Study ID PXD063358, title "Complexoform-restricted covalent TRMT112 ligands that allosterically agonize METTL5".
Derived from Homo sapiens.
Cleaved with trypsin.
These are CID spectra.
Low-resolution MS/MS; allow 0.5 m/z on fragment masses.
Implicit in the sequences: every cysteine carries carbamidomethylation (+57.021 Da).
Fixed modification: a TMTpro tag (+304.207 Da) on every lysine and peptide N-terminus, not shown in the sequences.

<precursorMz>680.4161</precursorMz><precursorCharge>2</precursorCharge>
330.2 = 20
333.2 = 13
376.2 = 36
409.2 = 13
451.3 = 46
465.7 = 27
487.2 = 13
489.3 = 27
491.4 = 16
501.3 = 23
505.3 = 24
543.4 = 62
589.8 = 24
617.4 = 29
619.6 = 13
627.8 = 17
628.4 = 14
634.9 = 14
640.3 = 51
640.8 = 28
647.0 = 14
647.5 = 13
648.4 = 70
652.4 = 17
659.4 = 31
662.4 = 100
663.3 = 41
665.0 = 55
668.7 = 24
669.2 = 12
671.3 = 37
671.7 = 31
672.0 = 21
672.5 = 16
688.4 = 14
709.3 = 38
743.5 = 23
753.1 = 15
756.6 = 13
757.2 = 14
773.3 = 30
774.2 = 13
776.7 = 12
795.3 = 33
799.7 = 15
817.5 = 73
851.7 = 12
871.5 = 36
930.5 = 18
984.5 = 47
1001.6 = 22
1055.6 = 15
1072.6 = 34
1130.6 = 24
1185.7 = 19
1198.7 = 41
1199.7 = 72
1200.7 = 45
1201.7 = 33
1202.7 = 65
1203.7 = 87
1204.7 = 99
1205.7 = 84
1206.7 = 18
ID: ALQAEIAALR
Posterior probability: 0.99
Molecular formula: C54[13C]7H107N15[15N]2O17 | Calculated mass: 1358.8206 Da | Intensity explained: 24% | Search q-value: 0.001 | Protein: Centromere protein P (CENPP, Q6IPU0) | Organism: Homo sapiens | Neutral mass: 1358.818 Da | Order not fixed by the main ion series: none
Labelled peaks:
376.2 → b1
489.3 → b2
543.4 → y5
617.4 → b3
671.3 → parent-H2O++
688.4 → b4
743.5 → y7
817.5 → b5
871.5 → y8
930.5 → b6
984.5 → y9
1001.6 → b7
1055.6 → b8-NH3
1072.6 → b8
1185.7 → b9